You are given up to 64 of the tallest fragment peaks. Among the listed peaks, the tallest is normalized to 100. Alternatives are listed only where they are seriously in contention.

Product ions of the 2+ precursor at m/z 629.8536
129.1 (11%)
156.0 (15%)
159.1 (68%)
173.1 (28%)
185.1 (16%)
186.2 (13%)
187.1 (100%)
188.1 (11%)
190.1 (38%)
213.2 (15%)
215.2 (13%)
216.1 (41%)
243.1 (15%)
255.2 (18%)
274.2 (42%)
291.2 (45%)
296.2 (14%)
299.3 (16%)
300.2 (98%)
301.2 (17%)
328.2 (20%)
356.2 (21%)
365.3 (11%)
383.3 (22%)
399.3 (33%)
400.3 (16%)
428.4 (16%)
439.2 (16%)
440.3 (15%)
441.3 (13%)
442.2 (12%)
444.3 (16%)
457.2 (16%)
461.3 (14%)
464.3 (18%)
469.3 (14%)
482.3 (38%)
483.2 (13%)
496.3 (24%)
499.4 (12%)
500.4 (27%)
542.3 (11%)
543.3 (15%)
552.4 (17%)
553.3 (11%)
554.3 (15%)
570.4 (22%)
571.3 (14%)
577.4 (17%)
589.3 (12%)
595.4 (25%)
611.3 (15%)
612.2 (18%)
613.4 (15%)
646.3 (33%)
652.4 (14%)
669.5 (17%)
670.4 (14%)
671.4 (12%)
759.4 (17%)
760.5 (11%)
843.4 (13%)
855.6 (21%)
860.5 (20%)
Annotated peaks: y2 +NG at 190.1, y3 +T at 291.2, y5 +GI at 461.3, y6 +Q at 589.3, y7 +G at 646.3, y8 +L at 759.4, y9 +T at 860.5, b2 +SV at 187.1, b3 +I at 300.2, b4 +V at 399.3, b5 +T at 500.4, b9 at 855.6, y2-NH3 at 173.1, y3-NH3 at 274.2, y5-NH3 at 444.3, b5-H2O at 482.3, b6-H2O at 595.4, a2 at 159.1, b5-H2O iso1 at 483.2, y8 iso1 at 760.5
Best hit: SVIVTLGQGITNG, 0.99
Modified residues: none; Theoretical neutral mass: 1257.6929 Da; Precursor mass error: -0.2 ppm; Explained intensity: 50%; Bond coverage: 10 of 12; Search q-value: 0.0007; Protein: SLH domain-containing protein (Ccel_3398, B8I1Q1); Residues: 283-295; Organism: Ruminiclostridium cellulolyticum; Neutral mass: 1257.693 Da; Specificity: one end was not made by the enzyme

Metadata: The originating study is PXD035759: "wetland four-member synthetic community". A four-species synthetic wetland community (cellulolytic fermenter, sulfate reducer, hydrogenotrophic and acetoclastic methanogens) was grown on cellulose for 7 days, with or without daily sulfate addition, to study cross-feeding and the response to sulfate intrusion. Conditions of this sample: organism: Ruminiclostridium cellulolyticum + Desulfovibrio vulgaris + Methanospirillum hungatei + Methanosaeta concilii; strain: H10 + Hildenborough + JF-1 + GP6; material: cells (quad-culture cell pellet); medium: modified VM medium with 10 g/L cellulose. The enzyme used for digestion was trypsin. Spectra were recorded on LTQ Orbitrap Elite using HCD fragmentation. Fragment m/z values are accurate only to about 0.5.